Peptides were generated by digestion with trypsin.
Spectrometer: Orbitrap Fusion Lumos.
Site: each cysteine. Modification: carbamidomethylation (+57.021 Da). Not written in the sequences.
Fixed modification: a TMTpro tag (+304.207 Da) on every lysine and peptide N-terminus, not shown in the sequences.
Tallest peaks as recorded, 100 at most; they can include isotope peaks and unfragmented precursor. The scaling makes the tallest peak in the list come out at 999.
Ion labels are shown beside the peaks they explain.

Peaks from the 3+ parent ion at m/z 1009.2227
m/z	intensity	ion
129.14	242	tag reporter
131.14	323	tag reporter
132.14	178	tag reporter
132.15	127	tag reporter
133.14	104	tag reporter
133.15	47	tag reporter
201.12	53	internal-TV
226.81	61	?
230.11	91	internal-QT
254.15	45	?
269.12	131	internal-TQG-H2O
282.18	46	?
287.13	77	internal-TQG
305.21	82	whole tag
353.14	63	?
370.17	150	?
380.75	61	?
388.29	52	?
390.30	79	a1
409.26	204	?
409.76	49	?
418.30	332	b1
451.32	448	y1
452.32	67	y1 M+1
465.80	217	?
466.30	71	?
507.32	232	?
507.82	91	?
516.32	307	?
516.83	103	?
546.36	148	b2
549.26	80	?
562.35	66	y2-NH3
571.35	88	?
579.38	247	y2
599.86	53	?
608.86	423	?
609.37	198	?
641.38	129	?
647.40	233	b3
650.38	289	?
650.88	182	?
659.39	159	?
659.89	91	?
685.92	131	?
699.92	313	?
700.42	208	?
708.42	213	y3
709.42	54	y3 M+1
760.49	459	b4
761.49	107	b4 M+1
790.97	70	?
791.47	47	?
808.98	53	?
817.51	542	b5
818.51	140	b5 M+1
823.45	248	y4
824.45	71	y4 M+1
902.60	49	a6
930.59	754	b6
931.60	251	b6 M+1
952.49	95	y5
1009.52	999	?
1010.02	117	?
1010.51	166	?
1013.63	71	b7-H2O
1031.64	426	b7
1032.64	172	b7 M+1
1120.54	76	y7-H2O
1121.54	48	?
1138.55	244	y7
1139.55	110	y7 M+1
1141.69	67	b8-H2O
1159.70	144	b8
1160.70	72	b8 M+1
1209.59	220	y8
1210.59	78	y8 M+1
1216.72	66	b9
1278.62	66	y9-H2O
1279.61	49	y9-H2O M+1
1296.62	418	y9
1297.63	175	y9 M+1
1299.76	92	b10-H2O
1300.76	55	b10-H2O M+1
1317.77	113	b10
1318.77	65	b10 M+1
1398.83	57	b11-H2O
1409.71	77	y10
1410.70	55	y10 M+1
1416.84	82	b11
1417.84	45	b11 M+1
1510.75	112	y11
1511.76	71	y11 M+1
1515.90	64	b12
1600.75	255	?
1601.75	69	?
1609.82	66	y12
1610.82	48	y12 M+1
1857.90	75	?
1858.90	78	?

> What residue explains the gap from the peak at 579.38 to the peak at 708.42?
The peaks are 129.04 apart, matching glutamate (E) with residue mass 129.04.

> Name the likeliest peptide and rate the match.
LQTLGLTQGTVVTISAEGEDEQK - 0.99

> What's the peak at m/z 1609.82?
The ion at m/z 1609.82 is y12, corresponding to the last 12 residues (VTISAEGEDEQK), charge 1+.

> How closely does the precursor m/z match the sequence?
The mass error is -0.4 ppm, as the calculated m/z is 1009.2231.

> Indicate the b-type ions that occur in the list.
b1, b2, b3, b4, b5, b6, b7, b8, b9, b10, b11 and b12.